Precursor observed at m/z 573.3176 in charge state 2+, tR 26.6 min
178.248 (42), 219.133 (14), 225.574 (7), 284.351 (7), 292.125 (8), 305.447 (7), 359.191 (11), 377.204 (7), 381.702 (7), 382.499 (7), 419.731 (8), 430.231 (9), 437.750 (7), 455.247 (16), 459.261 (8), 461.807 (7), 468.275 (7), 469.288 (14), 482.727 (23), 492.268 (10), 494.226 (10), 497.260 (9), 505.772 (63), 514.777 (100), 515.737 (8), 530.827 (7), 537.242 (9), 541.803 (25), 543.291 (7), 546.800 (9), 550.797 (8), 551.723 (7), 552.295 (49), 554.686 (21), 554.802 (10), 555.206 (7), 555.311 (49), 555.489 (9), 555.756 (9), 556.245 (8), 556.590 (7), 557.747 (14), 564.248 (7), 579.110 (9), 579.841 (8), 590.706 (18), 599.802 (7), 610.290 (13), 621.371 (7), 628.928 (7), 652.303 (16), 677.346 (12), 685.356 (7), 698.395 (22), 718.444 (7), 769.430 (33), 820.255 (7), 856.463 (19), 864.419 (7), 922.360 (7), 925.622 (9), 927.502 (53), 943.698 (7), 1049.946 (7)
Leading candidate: ARLQTQASATV (prob. 0.99)
Molecular formula: C47H84N16O17 | Monoisotopic mass: 1144.6200 Da | Cleavages seen: 6 of 10 | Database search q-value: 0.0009 | Protein match: Vigilin (HDLBP, Q00341) | Position in protein: 145-155 | Taxon: Homo sapiens | Neutral mass: 1144.621 Da | Order not fixed by the main ion series: A1-Q4, T5-Q6
Assigned peaks:
mz,ion
219.133,y_2
377.204,y_4
677.346,y_7
469.288,b_4
698.395,b_6
769.430,b_7
856.463,b_8
927.502,b_9
514.777,b_10^2
359.191,y_4-H2O
430.231,y_5-H2O
419.731,b_8-H2O^2
455.247,b_9-H2O^2
505.772,b_10-H2O^2

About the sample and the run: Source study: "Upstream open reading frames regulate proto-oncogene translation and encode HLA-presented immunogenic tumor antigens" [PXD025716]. The biological source of the sample is Homo sapiens. Conditions of this sample: material: CD34-enriched hematopoietic progenitor cells from mobilized blood; clinical group: benign (no hematological malignancy); extract: HLA class I peptides (W6/32 immunoaffinity); method: nano-LC-MS/MS, Orbitrap Fusion Lumos, CID, positive. Take into account that no protease digestion was applied to these peptides. Fragmentation technique: CID.